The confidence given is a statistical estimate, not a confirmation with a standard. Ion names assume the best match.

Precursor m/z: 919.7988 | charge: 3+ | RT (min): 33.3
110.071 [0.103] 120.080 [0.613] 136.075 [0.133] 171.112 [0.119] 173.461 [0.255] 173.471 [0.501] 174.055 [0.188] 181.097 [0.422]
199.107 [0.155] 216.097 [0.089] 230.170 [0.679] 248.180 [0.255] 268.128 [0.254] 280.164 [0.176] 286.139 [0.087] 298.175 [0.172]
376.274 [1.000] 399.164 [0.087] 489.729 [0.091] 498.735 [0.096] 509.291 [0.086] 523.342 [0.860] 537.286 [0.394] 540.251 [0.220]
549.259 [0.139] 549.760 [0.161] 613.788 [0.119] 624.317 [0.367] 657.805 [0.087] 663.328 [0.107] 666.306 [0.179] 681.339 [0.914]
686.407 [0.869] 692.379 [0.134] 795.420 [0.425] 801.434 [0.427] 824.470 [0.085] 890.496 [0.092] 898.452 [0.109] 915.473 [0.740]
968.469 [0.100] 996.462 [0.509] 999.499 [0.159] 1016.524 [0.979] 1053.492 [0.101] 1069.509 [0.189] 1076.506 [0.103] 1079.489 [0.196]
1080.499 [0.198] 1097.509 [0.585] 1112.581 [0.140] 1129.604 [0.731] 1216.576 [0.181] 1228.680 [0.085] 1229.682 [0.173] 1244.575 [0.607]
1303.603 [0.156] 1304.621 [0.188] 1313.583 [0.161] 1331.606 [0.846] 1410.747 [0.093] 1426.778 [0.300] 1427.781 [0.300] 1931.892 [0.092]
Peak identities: 376.27 y1 +K(tmt); 523.34 y2 +F; 686.41 y3 +Y; 801.43 y4 +D; 915.47 y5 +N; 1016.52 y6 +T; 1129.60 y7 +L; 1228.68 y8 +V; 1426.78 y10 +PT; 537.29 b3 +(tmt)-SGY; 624.32 b4 +S; 681.34 b5 +G; 996.46 b7 +PW(diox); 1097.51 b8 +T; 1244.58 b9 +F; 1331.61 b10 +S; 898.45 y5-NH3; 999.50 y6-NH3; 1112.58 y7-NH3; 663.33 b5-H2O; 1079.49 b8-H2O; 509.29 a3; 968.47 a7; 1069.51 a8; 1216.58 a9; 171.11 int PT-CO; 181.10 int PT-H2O; 199.11 int PT; 216.10 int TN; 268.13 int SPT-H2O; 280.16 int PTV-H2O; 286.14 int SPT; 298.18 int PTV; 120.08 immonium F; 136.08 immonium Y; 230.17 tag ion; 1080.50 b8-H2O 13C; 1427.78 y10 13C
Sequence: (tmt)-SGYSGPW(diox)TFSPTVLTNDYFK(tmt)
Probability: 0.90
Modifications: a TMT 6/10/11-plex tag on the N-terminus, dioxidation on W7 and a TMT 6/10/11-plex tag on K20
Elemental formula: C123[13C]8H187N25[15N]2O38
Calculated monoisotopic mass: 2756.3739 Da
Precursor mass error: +0.2 ppm
Intensity explained: 78%
Bonds covered: 15 of 19
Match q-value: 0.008
From protein: Peroxidase (CTHT_0054130, G0SBM7)
Protein positions: 249-268
Species: Chaetomium thermophilum

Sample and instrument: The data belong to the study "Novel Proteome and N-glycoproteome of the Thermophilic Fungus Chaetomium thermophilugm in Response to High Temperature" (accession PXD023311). Derived from Thermochaetoides thermophila. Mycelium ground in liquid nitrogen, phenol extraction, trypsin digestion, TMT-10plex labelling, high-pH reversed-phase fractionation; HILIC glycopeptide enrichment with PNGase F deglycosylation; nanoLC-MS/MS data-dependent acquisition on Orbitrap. Conditions of this sample: strain: CGMCC 3.17990; material: mycelium; medium: CCM medium; time: 3 days growth; temperature: 30, 50 and 55 °C mixed in one TMT set; fraction: 2. Protease: trypsin. Spectra were acquired by HCD fragmentation; the instrument was Q Exactive Plus.